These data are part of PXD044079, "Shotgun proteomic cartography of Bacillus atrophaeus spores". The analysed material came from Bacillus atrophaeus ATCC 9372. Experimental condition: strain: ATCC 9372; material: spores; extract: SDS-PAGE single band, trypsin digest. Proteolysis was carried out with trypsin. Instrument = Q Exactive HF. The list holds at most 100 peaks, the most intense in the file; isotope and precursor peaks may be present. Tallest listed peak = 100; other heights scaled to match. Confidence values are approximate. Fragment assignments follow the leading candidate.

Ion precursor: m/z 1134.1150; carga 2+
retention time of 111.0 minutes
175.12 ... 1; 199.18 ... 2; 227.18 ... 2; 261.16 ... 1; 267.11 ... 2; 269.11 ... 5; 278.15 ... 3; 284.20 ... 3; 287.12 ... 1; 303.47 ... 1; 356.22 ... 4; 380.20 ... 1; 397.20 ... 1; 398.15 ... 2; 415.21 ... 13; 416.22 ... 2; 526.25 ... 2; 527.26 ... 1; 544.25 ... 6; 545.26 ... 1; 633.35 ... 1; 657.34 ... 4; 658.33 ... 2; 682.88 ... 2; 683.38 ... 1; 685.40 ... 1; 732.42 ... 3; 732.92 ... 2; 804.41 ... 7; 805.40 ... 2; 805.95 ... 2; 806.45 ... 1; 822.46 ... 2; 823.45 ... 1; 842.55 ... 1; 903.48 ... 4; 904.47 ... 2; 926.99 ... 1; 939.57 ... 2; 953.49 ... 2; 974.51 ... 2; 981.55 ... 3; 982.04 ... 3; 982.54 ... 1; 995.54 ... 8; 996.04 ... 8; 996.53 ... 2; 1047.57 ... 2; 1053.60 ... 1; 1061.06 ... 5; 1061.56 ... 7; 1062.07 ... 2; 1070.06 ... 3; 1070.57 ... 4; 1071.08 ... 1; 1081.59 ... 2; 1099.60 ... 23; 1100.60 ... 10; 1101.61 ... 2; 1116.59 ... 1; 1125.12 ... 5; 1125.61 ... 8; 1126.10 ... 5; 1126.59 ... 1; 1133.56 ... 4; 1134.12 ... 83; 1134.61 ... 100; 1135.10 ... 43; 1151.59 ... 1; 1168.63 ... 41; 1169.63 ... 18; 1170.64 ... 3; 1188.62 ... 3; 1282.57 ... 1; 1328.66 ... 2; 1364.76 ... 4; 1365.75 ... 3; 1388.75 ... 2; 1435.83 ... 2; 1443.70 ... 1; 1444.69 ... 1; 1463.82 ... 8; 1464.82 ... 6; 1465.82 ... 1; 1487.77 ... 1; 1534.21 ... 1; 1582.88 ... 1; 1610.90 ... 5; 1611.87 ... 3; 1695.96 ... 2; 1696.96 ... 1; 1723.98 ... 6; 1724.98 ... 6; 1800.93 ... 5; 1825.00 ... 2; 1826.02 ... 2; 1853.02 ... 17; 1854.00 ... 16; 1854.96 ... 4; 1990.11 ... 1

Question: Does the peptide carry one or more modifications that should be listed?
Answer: The answer is no.

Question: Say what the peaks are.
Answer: 278.15: y2 +MK; 415.21: y3 +H; 544.25: y4 +E; 657.34: y5 +L; 804.41: y6 +F; 903.48: y7 +V; 1099.60: y9 +PV; 1328.66: y11 +ND; 1443.70: y12 +D; 284.20: b3 +GLL; 939.57: b9; 1053.60: b10 +N; 1168.63: b11 +D; 633.35: b12++ +P; 1364.76: b13 +V; 682.88: b13++; 1463.82: b14 +V; 732.42: b14++; 1610.90: b15 +F; 805.95: b15++; 1723.98: b16 +L; 1853.02: b17 +E; 1990.11: b18 +H; 995.54: b18++; 1061.06: b19++ +M; 397.20: y3-H2O; 526.25: y4-H2O; 1081.59: y9-H2O; 926.99: y16-H2O++; 1151.59: b11-NH3; 1435.83: a14; 1125.12: precursor-H2O++; 1125.61: precursor-NH3++; 1134.12: precursor++; 199.18: internal LL-CO; 227.18: internal LL; 261.16: internal FL; 267.11: internal EH; 269.11: internal HM; 380.20: internal LEH; 398.15: internal EHM; 527.26: internal FLEH; 685.40: internal PVVFLE; 416.22: y3 13C; 545.26: y4 13C; 683.38: b13++ 13C; 732.92: b14++ 13C; 805.40: y6 13C; 806.45: b15++ 13C; 996.04: b18++ 13C; 1061.56: b19++ 13C; 1100.60: y9 13C; 1101.61: y9 13C2; 1126.10: precursor-NH3++ 13C; 1134.61: precursor++ 13C; 1169.63: b11 13C; 1170.64: b11 13C2; 1365.75: b13 13C; 1444.69: y12 13C; 1464.82: b14 13C; 1465.82: b14 13C2; 1724.98: b16 13C

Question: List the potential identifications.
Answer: GLLISAIRDNDPVVFLEHMK
Certainty: firm, 99%

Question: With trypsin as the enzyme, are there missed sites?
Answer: The missed-cleavage count is 1, with no cut after R8.

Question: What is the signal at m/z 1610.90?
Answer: That peak, m/z 1610.90, is b15: the first 15 residues (GLLISAIRDNDPVVF), charge 1+.